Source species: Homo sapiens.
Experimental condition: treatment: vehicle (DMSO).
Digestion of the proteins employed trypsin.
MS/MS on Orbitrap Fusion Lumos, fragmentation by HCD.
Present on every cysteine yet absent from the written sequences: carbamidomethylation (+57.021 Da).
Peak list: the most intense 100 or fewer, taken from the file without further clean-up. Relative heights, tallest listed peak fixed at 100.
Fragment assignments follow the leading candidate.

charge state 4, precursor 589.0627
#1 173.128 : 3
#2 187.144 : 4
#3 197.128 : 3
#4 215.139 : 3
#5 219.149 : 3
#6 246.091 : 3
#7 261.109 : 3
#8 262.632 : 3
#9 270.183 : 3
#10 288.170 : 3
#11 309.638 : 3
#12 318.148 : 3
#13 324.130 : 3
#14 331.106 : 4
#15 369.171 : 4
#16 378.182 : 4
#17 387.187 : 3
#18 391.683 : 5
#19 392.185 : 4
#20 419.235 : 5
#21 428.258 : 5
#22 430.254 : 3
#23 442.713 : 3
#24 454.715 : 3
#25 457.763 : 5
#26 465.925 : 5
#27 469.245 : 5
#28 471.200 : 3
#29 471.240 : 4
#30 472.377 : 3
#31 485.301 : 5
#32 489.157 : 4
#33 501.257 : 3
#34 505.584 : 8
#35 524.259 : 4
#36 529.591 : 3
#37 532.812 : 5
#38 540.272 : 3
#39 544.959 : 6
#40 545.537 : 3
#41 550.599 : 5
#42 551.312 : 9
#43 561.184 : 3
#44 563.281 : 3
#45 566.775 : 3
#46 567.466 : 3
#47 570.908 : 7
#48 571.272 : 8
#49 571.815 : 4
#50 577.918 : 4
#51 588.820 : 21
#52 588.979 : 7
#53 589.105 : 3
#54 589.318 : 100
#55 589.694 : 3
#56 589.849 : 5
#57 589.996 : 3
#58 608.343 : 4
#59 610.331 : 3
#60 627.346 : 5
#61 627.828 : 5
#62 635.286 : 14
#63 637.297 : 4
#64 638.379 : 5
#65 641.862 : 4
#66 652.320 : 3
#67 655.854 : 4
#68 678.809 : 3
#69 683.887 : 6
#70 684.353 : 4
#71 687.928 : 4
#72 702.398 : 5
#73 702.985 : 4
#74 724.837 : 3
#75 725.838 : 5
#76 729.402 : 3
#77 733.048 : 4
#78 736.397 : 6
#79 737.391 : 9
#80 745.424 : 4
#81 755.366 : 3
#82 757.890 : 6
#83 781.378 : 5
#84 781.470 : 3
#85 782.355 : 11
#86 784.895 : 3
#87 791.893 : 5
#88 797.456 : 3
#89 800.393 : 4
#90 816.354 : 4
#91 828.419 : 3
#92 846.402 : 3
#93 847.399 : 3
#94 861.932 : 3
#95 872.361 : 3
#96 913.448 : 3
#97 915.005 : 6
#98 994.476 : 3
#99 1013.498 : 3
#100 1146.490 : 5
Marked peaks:
ion	m/z
y3 +MHK(+4.03)	419.235
b7	635.286
b7^2	318.148
b8 +F	782.355
b8^2	391.683
b14^2	724.837
b15^2 +L	781.378
y2-18	270.183
b7-17^2	309.638
b16-17^2	846.402
b8^2 M+1	392.185
First choice: TGHGGPQFVADHPFLFLIMHK(+4.03) (confidence 0.25)